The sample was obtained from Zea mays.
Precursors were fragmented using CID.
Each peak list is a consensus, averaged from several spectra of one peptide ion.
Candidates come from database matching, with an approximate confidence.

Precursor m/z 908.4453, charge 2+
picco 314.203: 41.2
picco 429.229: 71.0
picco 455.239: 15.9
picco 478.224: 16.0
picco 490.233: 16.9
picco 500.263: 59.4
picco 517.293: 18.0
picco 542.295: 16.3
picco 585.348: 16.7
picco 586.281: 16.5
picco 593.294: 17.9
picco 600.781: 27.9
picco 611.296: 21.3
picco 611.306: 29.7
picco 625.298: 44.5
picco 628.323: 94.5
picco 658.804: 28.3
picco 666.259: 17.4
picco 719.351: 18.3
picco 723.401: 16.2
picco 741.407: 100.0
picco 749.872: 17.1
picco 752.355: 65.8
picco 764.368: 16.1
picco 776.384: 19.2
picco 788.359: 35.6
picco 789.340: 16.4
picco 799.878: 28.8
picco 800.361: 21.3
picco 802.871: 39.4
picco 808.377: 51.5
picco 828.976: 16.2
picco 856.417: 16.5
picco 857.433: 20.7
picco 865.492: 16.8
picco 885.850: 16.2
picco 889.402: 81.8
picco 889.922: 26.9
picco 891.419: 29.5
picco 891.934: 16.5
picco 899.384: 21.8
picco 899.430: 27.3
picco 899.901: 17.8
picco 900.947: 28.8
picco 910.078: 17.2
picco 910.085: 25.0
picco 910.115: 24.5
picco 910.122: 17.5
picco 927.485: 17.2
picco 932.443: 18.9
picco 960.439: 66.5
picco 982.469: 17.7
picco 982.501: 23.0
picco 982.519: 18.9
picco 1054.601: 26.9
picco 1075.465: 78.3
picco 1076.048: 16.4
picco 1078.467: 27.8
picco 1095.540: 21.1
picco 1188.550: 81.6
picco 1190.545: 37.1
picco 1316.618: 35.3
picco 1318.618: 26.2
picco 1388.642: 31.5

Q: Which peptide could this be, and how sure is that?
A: SLLDAQLDATYFAMEK (99%)

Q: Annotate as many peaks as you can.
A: 478.224 y4, 625.298 y5, 788.359 y6, 889.402 y7, 960.439 y8, 1075.465 y9, 1188.550 y10, 1316.618 y11, 658.804 y11 2+, 808.377 y14 2+, 314.203 b3, 429.229 b4, 500.263 b5, 628.323 b6, 741.407 b7, 856.417 b8, 927.485 b9, 799.878 y14-NH3 2+, 611.306 b6-NH3, 723.401 b7-H2O, 899.430 prec-H2O 2+